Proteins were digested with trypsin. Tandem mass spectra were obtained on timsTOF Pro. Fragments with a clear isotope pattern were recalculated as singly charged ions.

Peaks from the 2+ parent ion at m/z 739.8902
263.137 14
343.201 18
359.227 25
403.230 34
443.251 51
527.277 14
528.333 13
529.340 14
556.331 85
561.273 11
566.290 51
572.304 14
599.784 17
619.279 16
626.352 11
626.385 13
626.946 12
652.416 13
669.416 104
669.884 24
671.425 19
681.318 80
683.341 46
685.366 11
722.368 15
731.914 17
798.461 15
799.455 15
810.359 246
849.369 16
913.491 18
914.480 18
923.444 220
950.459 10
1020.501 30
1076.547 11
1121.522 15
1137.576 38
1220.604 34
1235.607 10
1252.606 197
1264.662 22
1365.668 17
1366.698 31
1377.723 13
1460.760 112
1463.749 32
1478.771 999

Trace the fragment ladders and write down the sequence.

Charge 2+ and m/z 739.8902 put the neutral mass of the precursor at 1477.766 Da.

Here is the y series, read from the C-terminus and starting from water plus a proton (19.018):
y ion 403.230: +384.212 = a gap, not read here
y ion 566.290: +163.060 = Y
y ion 681.318: +115.028 = D
y ion 810.359: +129.041 = E
y ion 923.444: +113.085 = L/I
y ion 1137.576: +214.132 = a gap that fits L/I + T (order open)
y ion 1252.606: +115.030 = D
Delta mass, final y ion to intact peptide (MH+): 226.17 = tentatively L/I + L/I

In the b series, reading runs from the N-terminus and begins at a proton (1.007):
b ion 556.331: +555.324 = a gap, not read here
b ion 669.416: +113.085 = L/I
b ion 798.461: +129.045 = E
b ion 913.491: +115.030 = D
b ion 1076.547: +163.056 = Y
The last b ion falls 384.22 short of MH+ minus water, which corresponds to a gap, not read here

These singly charged ions give only part of the sequence: [226.17]D[214.132]LEDY[384.212]. Leu and Ile weigh the same, so both are written L.

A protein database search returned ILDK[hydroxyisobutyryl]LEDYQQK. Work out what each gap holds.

The gap of 226.17 is IL, calculated 226.168.
The gap of 214.132 is K[hydroxyisobutyryl], calculated 214.132.
The gap of 384.212 is QQK, calculated 384.212.
Calculated mass 1477.766 Da; observed 1477.766 Da.

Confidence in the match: 90%
Fragment ions: 1478.771 (precursor), 810.359 (y6), 923.444 (y7), 1252.606 (y9), 669.416 (b5), 556.331 (b4), 681.318 (y5), 443.251 (int(LDK[hydroxyisobutyryl])), 566.290 (y4), 683.341 (y10(2+)), 1137.576 (y8), 403.230 (y3), 913.491 (b7), 1365.668 (y10), 798.461 (b6), 1076.547 (b8)